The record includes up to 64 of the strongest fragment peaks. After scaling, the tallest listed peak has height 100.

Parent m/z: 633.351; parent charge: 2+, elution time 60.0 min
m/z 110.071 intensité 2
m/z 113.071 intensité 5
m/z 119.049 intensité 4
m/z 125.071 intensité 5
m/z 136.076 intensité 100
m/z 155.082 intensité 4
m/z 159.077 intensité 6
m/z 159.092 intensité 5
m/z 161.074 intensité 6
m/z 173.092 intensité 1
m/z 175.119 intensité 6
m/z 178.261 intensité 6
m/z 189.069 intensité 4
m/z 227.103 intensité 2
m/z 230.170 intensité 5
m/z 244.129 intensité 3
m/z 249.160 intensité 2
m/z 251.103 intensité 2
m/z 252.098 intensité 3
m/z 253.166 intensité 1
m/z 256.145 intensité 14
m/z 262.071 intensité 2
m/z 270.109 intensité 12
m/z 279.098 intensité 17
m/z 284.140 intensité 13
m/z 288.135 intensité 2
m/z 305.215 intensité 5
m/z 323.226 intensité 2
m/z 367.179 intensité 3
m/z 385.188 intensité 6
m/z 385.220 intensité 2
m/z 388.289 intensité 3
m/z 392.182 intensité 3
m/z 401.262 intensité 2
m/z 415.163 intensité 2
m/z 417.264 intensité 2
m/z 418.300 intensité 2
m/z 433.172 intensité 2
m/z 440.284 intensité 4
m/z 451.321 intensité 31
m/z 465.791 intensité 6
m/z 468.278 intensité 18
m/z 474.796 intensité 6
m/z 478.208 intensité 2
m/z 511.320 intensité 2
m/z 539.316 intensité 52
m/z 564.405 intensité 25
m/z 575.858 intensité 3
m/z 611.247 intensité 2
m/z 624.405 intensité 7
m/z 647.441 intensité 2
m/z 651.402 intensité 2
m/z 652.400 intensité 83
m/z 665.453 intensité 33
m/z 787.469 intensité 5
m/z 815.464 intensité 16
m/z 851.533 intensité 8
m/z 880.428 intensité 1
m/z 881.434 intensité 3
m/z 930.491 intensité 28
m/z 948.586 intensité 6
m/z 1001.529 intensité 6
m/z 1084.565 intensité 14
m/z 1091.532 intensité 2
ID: GMEPWTLK[+304.2071] [99%]
Calculated monoisotopic mass: 1264.6810 Da
Matched intensity: 32%
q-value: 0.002
Protein: Electron transfer flavoprotein-ubiquinone oxidoreductase, mitochondrial (Etfdh, Q921G7)
Protein's organism: Mus musculus
Neutral mass: 1264.687 Da
Annotated peaks:
y6^2+ 539.316
y3 665.453
y1 451.321
y2 564.405
y4 851.533
a2 161.074
y5-18^2+ 465.791
y5 948.586
int. PWT 385.188
y5^2+ 474.796
intact tag 305.215
immonium W 159.092
b2 189.069
int. PWT-18 367.179
y4-18^2+ 417.264
b4 415.163
y3-18 647.441

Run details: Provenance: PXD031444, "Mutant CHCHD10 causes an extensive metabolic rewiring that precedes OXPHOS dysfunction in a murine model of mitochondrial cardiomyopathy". The sample originates from Mus musculus. Sample details: material: heart. Peptides were generated by digestion with trypsin. Run on Orbitrap Fusion Lumos, fragmented with HCD.